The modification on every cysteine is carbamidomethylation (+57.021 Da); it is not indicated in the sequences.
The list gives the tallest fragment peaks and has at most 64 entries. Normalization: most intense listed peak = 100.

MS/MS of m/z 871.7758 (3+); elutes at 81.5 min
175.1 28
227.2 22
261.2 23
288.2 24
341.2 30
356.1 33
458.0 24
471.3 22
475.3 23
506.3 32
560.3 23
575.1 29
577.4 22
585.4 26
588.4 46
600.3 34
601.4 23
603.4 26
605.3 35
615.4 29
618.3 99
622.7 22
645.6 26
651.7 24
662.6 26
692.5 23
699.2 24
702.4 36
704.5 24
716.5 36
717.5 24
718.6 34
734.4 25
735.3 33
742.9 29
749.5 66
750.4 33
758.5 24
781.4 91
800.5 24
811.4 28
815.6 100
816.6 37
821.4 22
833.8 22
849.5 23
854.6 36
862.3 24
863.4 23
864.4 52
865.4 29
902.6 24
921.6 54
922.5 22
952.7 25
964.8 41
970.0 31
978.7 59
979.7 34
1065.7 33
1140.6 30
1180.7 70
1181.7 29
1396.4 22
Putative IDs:
- KVFDILVSTNTSQDSGGDGSFAVIR, 0.99
Modified residues: none
Error: -1.0 ppm
Explained intensity: 40%
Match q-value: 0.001
From protein: Transmembrane protein (TGME49_212300, S8G5E3)
Position in protein: 560-584
Precursor neutral mass: 2612.306 Da
Marked peaks: 175.1 [y1], 288.2 [y2], 605.3 [y5], 692.5 [y6], 749.5 [y7], 864.4 [y8], 921.6 [y9], 978.7 [y10], 1065.7 [y11], 1180.7 [y12], 603.4 [b5], 716.5 [b6], 815.6 [b7], 902.6 [b8], 585.4 [b5-H2O], 952.7 [b19-H2O 2+], 750.4 [y7 iso1], 816.6 [b7 iso1], 865.4 [y8 iso1], 922.5 [y9 iso1], 979.7 [y10 iso1], 1181.7 [y12 iso1]

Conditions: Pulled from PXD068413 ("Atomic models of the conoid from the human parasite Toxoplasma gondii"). The sample was obtained from Toxoplasma gondii. Isolated conoid preparation run on 12% Bis-Tris SDS-PAGE, lanes cut into three sections and pooled, in-gel trypsin digestion; 2 h gradient on C18 CSH nanocolumn, Orbitrap Eclipse OT-IT-HCD. Proteins were digested with trypsin. Spectra were acquired on Orbitrap Eclipse. Low-resolution MS/MS; allow 0.5 m/z on fragment masses.